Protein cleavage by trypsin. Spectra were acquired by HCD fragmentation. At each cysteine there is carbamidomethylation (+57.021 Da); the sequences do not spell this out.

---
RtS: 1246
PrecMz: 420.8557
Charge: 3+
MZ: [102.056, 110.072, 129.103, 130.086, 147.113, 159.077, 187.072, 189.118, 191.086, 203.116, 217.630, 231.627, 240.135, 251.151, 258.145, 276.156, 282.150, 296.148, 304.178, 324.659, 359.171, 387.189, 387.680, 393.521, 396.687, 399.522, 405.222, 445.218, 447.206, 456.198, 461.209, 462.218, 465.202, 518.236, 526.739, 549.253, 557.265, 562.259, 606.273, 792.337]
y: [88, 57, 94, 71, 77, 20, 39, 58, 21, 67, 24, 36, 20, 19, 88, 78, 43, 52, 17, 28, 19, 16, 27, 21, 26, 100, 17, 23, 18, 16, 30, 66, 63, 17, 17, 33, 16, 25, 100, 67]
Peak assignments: 147.113 [y1], 276.156 [y2], 462.218 [y4], 549.253 [y5], 606.273 [y6], 792.337 [y8], 465.202 [y9++], 557.265 [y11++], 129.103 [y1-H2O], 130.086 [y1-NH3], 258.145 [y2-H2O], 387.189 [y3-H2O], 456.198 [y9-H2O++], 405.222 [b4-CH4SO], 191.086 [a2], 399.522 [p-CH4SO+++], 159.077 [internal-GE-CO], 187.072 [internal-GE], 251.151 [internal-LH], 102.056 [immonium E], 110.072 [immonium H]
Plausible peptides:
- M[Oxidation]ALHGEGSGEEK (very high)
Elemental formula: C50H81N15O21S
Calculated monoisotopic mass: 1259.5452 Da
Precursor error: +0.0 ppm
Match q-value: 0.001
Neutral mass: 1259.545 Da
Specificity: one end was not made by the enzyme
Order not shown by the fragments: A2-L3, G5-E6, G9-E10